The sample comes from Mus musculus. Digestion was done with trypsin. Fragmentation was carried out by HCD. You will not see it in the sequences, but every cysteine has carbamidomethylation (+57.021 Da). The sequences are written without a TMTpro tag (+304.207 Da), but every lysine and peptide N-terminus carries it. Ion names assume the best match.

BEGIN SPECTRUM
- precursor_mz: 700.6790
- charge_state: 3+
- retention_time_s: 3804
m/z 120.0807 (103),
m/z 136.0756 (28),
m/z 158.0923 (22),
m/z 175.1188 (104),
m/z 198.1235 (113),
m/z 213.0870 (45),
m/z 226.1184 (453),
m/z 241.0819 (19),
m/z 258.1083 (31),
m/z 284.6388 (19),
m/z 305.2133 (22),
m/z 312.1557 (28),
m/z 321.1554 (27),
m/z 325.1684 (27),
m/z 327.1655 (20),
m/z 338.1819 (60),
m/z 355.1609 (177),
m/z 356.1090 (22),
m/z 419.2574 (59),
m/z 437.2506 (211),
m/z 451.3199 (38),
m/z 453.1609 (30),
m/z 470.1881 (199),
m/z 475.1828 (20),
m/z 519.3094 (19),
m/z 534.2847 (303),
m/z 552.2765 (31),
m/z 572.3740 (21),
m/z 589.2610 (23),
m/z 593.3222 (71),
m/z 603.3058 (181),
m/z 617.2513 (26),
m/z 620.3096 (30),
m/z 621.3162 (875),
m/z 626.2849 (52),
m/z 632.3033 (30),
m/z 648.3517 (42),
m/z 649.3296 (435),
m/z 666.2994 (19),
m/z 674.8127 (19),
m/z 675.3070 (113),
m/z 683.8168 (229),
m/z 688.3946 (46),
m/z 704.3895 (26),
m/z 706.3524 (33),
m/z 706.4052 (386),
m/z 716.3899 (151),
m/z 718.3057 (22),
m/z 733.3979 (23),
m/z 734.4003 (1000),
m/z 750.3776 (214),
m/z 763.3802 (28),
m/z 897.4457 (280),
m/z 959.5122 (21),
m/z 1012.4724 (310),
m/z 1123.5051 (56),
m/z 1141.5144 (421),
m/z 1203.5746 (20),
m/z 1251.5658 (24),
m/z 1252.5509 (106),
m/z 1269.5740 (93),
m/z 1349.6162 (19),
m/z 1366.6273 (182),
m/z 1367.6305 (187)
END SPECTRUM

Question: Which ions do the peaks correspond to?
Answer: F immonium (120.0807) | Y immonium (136.0756) | y1-NH3 (158.0923) | y1 (175.1188) | PQ-CO internal (198.1235) | PD internal (213.0870) | PQ internal (226.1184) | QE internal (258.1083) | cleaved tag (305.2133) | PDV internal (312.1557) | y2-NH3 (321.1554) | y5^2+ (325.1684) | y2 (338.1819) | PQE internal (355.1609) | b1 (419.2574) | y3 (437.2506) | PQED internal (470.1881) | b2 (534.2847) | y4 (552.2765) | a3 (593.3222) | b3-H2O (603.3058) | b3 (621.3162) | y10-H2O^2+ (626.2849) | y5-NH3 (632.3033) | y5 (649.3296) | y11-H2O^2+ (674.8127) | y11-NH3^2+ (675.3070) | y11^2+ (683.8168) | a4 (706.4052) | b4-H2O (716.3899) | PQEDFT internal (718.3057) | b4 (734.4003) | y6 (750.3776) | y7 (897.4457) | b6 (959.5122) | y8 (1012.4724) | y9-H2O (1123.5051) | y9 (1141.5144) | b8 (1203.5746) | y10-H2O (1251.5658) | y10-NH3 (1252.5509) | y10 (1269.5740) | y11 (1366.6273) | y11 isotope (1367.6305)

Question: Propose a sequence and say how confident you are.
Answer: NDSIPQEDFTPDVYR
Reliability: 99%